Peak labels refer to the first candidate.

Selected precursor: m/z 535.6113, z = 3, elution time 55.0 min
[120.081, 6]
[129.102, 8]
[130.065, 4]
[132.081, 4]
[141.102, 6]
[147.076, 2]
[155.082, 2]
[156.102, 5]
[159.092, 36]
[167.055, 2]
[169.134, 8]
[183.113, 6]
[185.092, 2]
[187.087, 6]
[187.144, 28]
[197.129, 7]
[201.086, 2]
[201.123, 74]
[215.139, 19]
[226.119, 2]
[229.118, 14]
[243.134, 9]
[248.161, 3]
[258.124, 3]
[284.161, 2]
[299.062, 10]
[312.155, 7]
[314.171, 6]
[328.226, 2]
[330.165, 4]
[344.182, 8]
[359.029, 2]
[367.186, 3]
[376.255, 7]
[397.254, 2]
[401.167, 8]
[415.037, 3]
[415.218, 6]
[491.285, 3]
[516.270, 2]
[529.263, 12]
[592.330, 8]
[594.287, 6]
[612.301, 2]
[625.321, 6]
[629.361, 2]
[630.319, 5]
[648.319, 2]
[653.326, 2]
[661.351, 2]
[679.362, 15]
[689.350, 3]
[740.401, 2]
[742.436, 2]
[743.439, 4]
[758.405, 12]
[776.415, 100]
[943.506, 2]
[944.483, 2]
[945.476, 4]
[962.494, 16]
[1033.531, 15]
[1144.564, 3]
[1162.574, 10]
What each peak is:
y2 +TK 248.161
y3 +K 376.255
y4 +D 491.285
y5 +T 592.330
y6 +S 679.362
y7 +P 776.415
y8 +W 962.494
y9 +A 1033.531
y10 +E 1162.574
b2 +DL 229.118
b3 +T 330.165
y1-H2O 129.102
y6-H2O 661.351
y7-H2O 758.405
y8-H2O 944.483
y8-NH3 945.476
y10-H2O 1144.564
b3-H2O 312.155
b6-H2O 625.321
a2 201.123
PS internal 185.092
LT-CO internal 187.144
LT-H2O internal 197.129
EA internal 201.086
LT internal 215.139
LE internal 243.134
AW internal 258.124
LEA internal 314.171
TLE internal 344.182
PSTD internal 401.167
TLEA internal 415.218
PSTDK internal 529.263
imm. W 159.092
Peptide matches:
1) DLTLEAWPSTDKTK, confident
Modifications: none | Molecular formula: C71H113N17O25 | Error: +1.7 ppm | Bonds covered: 11 of 13 | Protein: Amelogenin, X isoform (AMELX, Q99217) | Protein positions: 173-186 | Neutral mass: 1603.812 Da | Stretches of unproven order: D1-L2, T13-K14

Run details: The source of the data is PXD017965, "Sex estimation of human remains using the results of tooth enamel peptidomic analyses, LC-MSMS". The sample analysed here came from Homo sapiens. Recorded for this sample: material: tooth enamel (archaeological remains). Enzyme: none (no digestion step). Source instrument: Q Exactive.